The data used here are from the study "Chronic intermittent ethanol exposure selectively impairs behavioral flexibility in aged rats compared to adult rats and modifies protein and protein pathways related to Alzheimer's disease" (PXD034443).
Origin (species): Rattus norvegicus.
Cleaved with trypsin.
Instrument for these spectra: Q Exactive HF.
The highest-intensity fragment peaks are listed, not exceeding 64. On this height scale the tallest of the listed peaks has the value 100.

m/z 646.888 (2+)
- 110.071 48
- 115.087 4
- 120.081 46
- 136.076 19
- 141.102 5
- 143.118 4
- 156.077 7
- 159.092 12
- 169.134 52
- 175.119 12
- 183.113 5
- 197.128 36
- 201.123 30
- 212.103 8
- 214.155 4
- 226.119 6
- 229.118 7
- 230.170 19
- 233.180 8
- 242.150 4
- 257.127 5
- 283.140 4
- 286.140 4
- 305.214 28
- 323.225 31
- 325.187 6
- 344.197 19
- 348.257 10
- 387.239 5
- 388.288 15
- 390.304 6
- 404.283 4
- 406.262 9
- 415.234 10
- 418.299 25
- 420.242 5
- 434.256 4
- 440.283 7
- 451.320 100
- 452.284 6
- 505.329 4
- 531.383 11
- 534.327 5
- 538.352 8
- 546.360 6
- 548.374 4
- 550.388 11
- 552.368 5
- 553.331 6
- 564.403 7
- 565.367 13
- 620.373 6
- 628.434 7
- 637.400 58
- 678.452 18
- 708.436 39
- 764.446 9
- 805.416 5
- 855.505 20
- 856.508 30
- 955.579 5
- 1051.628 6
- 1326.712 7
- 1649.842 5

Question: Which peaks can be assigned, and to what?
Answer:
ion	m/z
y1 +K[TMTpro]	451.32
y2 +W	637.40
y3 +A	708.44
y4 +F	855.51
y6 +PV	1051.63
b3 +AGI	242.15
y2-NH3	620.37
a3	214.16
internal PVF	344.20
internal PVFA	415.23
imm. F	120.08
imm. W	159.09
cleaved tag	305.21

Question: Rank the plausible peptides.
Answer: AGIPVFAWK[TMTpro] (confident)

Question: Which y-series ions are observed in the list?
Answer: y1, y2, y3, y4 and y6.

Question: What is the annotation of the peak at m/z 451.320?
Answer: Identity of m/z 451.320: y1 - the last residue (K), charge 1+.